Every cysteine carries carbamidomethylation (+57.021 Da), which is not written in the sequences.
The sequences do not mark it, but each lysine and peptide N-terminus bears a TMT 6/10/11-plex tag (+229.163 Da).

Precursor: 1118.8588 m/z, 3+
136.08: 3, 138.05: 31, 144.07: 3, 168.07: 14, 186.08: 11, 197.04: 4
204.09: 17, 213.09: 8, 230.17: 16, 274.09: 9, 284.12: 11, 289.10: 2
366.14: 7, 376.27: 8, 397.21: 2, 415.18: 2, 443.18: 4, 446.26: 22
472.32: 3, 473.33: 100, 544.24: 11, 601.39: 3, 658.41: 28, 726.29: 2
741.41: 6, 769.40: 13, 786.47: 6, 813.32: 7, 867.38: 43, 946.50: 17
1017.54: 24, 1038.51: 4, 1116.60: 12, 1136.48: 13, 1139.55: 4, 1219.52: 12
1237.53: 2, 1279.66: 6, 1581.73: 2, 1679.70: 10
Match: FS[Phospho]PPEPGDTPTDEPDALYVACQGQPK
Estimated confidence: confident
Competing matches: n/a
Modified residues: phosphorylation on S2
Theoretical neutral mass: 3353.5569 Da
Backbone bonds with an ion: 14 of 25
Protein match: Histone-lysine N-methyltransferase 2D (KMT2D, O14686)
Position in protein: 372-397
Species: Homo sapiens
Order taken from the database: F1-S2, P3-E5, P6-D8, P10-E13, P14-L17
Fragment annotation:
376.27 → y1
473.33 → y2
601.39 → y3
658.41 → y4
786.47 → y5
946.50 → y6
1017.54 → y7
1116.60 → y8
1279.66 → y9
544.24 → b2
867.38 → b5
1136.48 → b8
1237.53 → b9
1679.70 → b13
446.26 → b2-H3PO4
769.40 → b5-H3PO4
1038.51 → b8-H3PO4
1139.55 → b9-H3PO4
1219.52 → b9-H2O
1581.73 → b13-H3PO4
213.09 → int. PD
284.12 → int. EPG
289.10 → int. CQ
397.21 → int. PDAL
415.18 → int. DTPT
443.18 → int. PTDE
136.08 → immonium Y
230.17 → whole tag

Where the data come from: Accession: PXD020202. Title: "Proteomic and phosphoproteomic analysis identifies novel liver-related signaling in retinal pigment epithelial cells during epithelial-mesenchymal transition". Derived from Homo sapiens. Sample conditions: strain: hiPSC-derived retinal pigment epithelium (from IMR-90 fibroblast iPSCs); material: cells. Protein digestion was performed with trypsin. Mass spectrometer used: Q Exactive. These are deconvoluted peaks, so an ion of higher charge, the precursor included, can appear at its 1+ m/z.